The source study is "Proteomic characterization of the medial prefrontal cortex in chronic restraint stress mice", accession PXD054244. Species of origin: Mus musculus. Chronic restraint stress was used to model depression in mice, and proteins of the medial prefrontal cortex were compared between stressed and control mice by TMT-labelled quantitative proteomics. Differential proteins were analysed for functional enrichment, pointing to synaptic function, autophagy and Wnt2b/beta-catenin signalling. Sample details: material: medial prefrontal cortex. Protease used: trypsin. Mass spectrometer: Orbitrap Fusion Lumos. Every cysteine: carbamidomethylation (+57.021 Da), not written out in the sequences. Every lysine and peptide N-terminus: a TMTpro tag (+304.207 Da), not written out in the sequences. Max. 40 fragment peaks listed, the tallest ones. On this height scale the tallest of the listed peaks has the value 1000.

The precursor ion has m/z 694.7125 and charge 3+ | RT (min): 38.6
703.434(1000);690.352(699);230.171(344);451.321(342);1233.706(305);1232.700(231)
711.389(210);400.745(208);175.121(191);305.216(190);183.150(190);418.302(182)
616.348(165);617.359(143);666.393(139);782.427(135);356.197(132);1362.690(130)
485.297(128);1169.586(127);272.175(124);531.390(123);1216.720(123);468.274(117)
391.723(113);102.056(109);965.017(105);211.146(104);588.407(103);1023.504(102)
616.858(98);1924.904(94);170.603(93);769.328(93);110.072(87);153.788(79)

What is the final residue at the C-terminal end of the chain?
The residue is arginine (R).

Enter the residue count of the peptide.
It has 16 residues.

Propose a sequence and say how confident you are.
LLGDPLEEEAPEGRPR (0.99)

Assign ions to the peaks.
102.056  imm(E)
175.121  y1
183.150  int(PL-CO)
211.146  int(PL)
272.175  y2
305.216  whole tag
356.197  y6 2+
391.723  y7 2+
418.302  b1
468.274  y4-NH3
485.297  y4
531.390  b2
588.407  b3
690.352  y12 2+
703.434  b4
711.389  y6
782.427  y7
1023.504  y9-NH3
1362.690  y12-NH3

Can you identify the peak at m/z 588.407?
m/z 588.407: b3, the first 3 residues (LLG), charge 1+.